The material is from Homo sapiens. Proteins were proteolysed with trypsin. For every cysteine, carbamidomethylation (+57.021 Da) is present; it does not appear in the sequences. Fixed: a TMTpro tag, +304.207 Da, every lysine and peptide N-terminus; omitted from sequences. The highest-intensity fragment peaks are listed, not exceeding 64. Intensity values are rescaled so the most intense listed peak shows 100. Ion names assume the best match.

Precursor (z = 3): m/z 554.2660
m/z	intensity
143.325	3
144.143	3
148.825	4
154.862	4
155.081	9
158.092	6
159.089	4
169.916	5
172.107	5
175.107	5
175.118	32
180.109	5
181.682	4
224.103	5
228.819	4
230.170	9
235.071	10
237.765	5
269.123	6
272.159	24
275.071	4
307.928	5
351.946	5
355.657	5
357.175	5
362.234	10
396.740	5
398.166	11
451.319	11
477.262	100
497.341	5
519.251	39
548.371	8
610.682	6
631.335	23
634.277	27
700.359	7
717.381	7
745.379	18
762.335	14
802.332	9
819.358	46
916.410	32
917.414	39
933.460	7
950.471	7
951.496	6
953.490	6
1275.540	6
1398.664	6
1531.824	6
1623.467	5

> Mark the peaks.
155.081 → int PG
158.092 → y1-NH3
175.118 → y1
269.123 → int PGN
362.234 → b1
398.166 → int PGQD
477.262 → b2
519.251 → y4
631.335 → b4
634.277 → y5
717.381 → a5
745.379 → b5
762.335 → y6
802.332 → y7-NH3
819.358 → y7
916.410 → y8

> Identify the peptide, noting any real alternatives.
GDPGNPGQDSQER (confidence 99%)

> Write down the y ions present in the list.
y1, y4, y5, y6, y7 and y8.

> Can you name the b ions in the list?
b1, b2, b4 and b5.

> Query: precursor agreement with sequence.
Against the calculated m/z of 554.2664, the error is -0.7 ppm.

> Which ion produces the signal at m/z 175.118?
m/z 175.118 corresponds to y1, i.e. the last residue (R), charge 1+.